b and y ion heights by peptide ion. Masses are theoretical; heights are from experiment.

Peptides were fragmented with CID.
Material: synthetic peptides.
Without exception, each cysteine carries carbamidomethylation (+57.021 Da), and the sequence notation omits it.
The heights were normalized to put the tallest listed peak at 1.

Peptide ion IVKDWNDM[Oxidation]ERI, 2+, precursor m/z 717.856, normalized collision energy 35
<pre>
611.780  1.000 <y9++>
1094.457  0.450 <y8>
661.314  0.430 <y10++>
979.430  0.260 <y7>
564.281  0.190 <y4>
652.309  0.170 <b10++>
456.282  0.160 <b4>
871.431  0.140 <b7>
793.351  0.130 <y6>
1222.552  0.100 <y9>
642.361  0.080 <b5>
679.308  0.060 <y5>
341.255  0.050 <b3>
288.203  0.030 <y2>
417.246  0.030 <y3>
756.404  0.030 <b6>
1147.509  0.020 <b9>
574.258  0.010 <b9++>
1018.466  0.010 <b8>
</pre>

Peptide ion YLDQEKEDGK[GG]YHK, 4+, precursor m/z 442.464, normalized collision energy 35
<pre>
497.567  1.000 <y11+++>
535.262  0.580 <y12+++>
249.470  0.160 <y5+++>
373.701  0.100 <y5++>
431.214  0.090 <y6++>
453.714  0.080 <b7++>
277.155  0.050 <b2>
459.225  0.050 <y10+++>
624.304  0.040 <y9++>
745.847  0.030 <y11++>
392.182  0.020 <b3>
447.235  0.020 <y3>
511.227  0.020 <b8++>
520.240  0.020 <b4>
539.738  0.020 <b9++>
540.914  0.020 <b12+++>
559.783  0.020 <y8++>
689.373  0.020 <y4>
746.394  0.020 <y5>
147.113  0.010 <y1>
495.736  0.010 <y7++>
688.334  0.010 <y10++>
</pre>

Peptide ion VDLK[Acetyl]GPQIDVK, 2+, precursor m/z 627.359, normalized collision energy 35
<pre>
756.425  1.000 <y7>
520.311  0.390 <y9++>
498.292  0.340 <b4>
699.404  0.200 <y6>
926.531  0.180 <y8>
1008.536  0.180 <b9>
246.181  0.100 <y2>
893.509  0.100 <b8>
1107.604  0.100 <b10>
361.208  0.090 <y3>
555.314  0.080 <b5>
463.769  0.070 <y8++>
328.187  0.050 <b3>
326.687  0.040 <b6++>
474.292  0.040 <y4>
577.824  0.040 <y10++>
780.425  0.030 <b7>
1039.615  0.030 <y9>
</pre>

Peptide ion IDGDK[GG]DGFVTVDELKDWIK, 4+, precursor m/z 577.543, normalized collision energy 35
<pre>
623.838  1.000 <y10++>
693.685  0.790 <y17+++>
732.027  0.510 <y18+++>
673.372  0.430 <y11++>
449.250  0.170 <y11+++>
517.280  0.140 <y13+++>
531.249  0.100 <b9++>
636.335  0.080 <y15+++>
229.118  0.070 <b2>
481.714  0.070 <b8++>
746.906  0.070 <y12++>
401.745  0.060 <y6++>
498.273  0.060 <y12+++>
775.417  0.060 <y13++>
962.421  0.060 <b8>
523.779  0.040 <y8++>
758.332  0.040 <b6>
832.930  0.040 <y14++>
416.227  0.030 <y10+++>
446.276  0.030 <y3>
561.303  0.030 <y4>
643.305  0.030 <b5>
689.398  0.030 <y5>
815.353  0.030 <b7>
379.669  0.020 <b6++>
401.167  0.020 <b4>
408.180  0.020 <b7++>
466.266  0.020 <y7++>
683.325  0.020 <b17+++>
753.341  0.020 <b13++>
555.622  0.010 <y14+++>
721.020  0.010 <b18+++>
802.482  0.010 <y6>
</pre>

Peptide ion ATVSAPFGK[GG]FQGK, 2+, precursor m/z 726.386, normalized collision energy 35
<pre>
1022.542  1.000 <y8>
511.775  0.260 <y8++>
674.351  0.170 <b7>
640.343  0.140 <y11++>
590.809  0.130 <y10++>
1093.579  0.100 <y9>
1180.611  0.090 <y10>
547.293  0.080 <y9++>
778.421  0.080 <y6>
479.261  0.070 <y4>
430.230  0.040 <b5>
690.867  0.040 <y12++>
925.489  0.040 <y7>
973.510  0.040 <b9>
527.282  0.030 <b6>
1248.637  0.030 <b11>
332.193  0.020 <y3>
359.193  0.020 <b4>
1120.579  0.020 <b10>
</pre>

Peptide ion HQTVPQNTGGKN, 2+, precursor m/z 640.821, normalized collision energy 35
<pre>
815.401  1.000 <y8>
1015.517  0.450 <y10>
466.241  0.430 <b4>
266.125  0.210 <b2>
563.294  0.170 <b5>
572.291  0.140 <y11++>
914.469  0.140 <y9>
1020.486  0.100 <b10>
805.395  0.080 <b7>
590.289  0.060 <y6>
691.352  0.060 <b6>
1143.575  0.060 <y11>
367.172  0.050 <b3>
476.246  0.050 <y5>
906.443  0.050 <b8>
375.199  0.040 <y4>
408.204  0.040 <y8++>
1148.581  0.040 <b11>
574.794  0.030 <b11++>
457.738  0.020 <y9++>
963.464  0.020 <b9>
</pre>

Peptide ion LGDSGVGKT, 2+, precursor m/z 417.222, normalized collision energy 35
<pre>
663.331  1.000 <y7>
714.378  0.920 <b8>
720.352  0.910 <y8>
305.182  0.660 <y3>
529.262  0.630 <b6>
548.304  0.540 <y6>
461.272  0.510 <y5>
286.140  0.380 <b3>
171.113  0.370 <b2>
373.172  0.340 <b4>
404.250  0.200 <y4>
357.693  0.180 <b8++>
586.283  0.120 <b7>
120.066  0.100 <y1>
430.193  0.100 <b5>
248.160  0.080 <y2>
202.629  0.030 <y4++>
332.169  0.030 <y7++>
</pre>

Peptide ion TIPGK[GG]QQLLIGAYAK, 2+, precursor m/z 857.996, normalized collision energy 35
<pre>
750.930  1.000 <y13++>
509.272  0.020 <y5>
848.524  0.020 <y8>
622.356  0.010 <y6>
735.440  0.010 <y7>
1104.641  0.010 <y10>
1500.853  0.010 <y13>
</pre>

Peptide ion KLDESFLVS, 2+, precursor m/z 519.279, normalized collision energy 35
<pre>
466.758  1.000 <b8++>
833.440  0.320 <b7>
932.509  0.180 <b8>
417.224  0.100 <b7++>
205.118  0.040 <y2>
720.356  0.040 <b6>
486.256  0.020 <b4>
465.271  0.010 <y4>
573.288  0.010 <b5>
</pre>